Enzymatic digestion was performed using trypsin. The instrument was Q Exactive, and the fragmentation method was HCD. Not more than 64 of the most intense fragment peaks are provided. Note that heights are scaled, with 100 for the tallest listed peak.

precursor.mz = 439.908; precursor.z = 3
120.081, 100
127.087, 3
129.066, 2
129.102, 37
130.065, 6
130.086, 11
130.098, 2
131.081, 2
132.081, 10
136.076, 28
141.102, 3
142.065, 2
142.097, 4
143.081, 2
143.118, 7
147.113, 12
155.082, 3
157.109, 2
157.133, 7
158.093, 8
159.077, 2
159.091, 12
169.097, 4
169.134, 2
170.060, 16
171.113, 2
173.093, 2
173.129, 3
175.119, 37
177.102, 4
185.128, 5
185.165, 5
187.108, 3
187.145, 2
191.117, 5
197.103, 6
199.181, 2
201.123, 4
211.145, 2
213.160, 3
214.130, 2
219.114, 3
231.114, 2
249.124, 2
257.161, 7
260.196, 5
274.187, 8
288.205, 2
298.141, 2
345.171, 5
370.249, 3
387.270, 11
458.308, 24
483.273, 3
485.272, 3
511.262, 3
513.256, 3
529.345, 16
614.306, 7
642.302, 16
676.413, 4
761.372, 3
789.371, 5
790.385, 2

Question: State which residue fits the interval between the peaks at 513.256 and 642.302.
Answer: Delta = 129.046; match: glutamate (E) (residue mass 129.043).

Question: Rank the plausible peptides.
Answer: MGRPAEFAALVR - very high, 99%

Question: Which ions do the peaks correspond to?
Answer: 120.08 is imm(F), 141.10 is int PA-CO, 143.08 is int AA, 157.11 is y1-H2O, 157.13 is int AL-CO, 158.09 is y1-NH3, 169.10 is int PA, 175.12 is y1, 185.13 is int AL, 185.17 is int LV-CO, 191.12 is int FA-CO, 213.16 is int LV, 214.13 is int GR, 219.11 is int FA, 257.16 is y2-NH3, 274.19 is y2, 298.14 is int PAE, 345.17 is b3, 387.27 is y3, 458.31 is y4, 513.26 is b5, 529.35 is y5, 614.31 is a6, 642.30 is b6, 676.41 is y6, 761.37 is a7, 789.37 is b7